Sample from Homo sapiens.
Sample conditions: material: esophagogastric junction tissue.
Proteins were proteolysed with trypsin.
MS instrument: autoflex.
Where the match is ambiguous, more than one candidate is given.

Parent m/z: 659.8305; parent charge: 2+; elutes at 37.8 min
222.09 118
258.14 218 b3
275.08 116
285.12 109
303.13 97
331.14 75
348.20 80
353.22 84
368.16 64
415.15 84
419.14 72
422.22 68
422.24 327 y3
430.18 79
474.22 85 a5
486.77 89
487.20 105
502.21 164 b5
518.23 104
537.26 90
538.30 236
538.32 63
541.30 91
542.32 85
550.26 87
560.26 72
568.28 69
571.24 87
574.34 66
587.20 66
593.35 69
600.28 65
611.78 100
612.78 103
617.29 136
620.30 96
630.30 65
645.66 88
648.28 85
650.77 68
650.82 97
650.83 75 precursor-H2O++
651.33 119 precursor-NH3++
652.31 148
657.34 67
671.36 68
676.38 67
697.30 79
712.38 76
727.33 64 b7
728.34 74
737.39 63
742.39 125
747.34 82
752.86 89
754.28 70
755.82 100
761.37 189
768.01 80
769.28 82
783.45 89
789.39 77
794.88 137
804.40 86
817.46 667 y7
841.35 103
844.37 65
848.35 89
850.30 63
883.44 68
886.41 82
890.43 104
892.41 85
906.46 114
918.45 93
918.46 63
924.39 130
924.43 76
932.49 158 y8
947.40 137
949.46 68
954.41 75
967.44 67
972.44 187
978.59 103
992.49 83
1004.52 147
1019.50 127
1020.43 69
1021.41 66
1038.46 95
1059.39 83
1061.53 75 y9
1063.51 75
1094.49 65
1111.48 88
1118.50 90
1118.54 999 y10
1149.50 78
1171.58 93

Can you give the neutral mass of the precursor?
Result 1317.646 Da; calc: (m/z − 1.00728) × 2.

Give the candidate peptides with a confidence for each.
TVGEDPQGLFQK, probability 0.99

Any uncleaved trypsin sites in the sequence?
Missed sites: 0.

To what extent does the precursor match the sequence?
Expected m/z 659.8355; deviation -7.6 ppm.

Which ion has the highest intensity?
The peak at m/z 1118.54 is y10: the last 10 residues (GEDPQGLFQK), charge 1+.

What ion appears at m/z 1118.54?
The signal at m/z 1118.54 corresponds to y10, namely the last 10 residues (GEDPQGLFQK), charge 1+.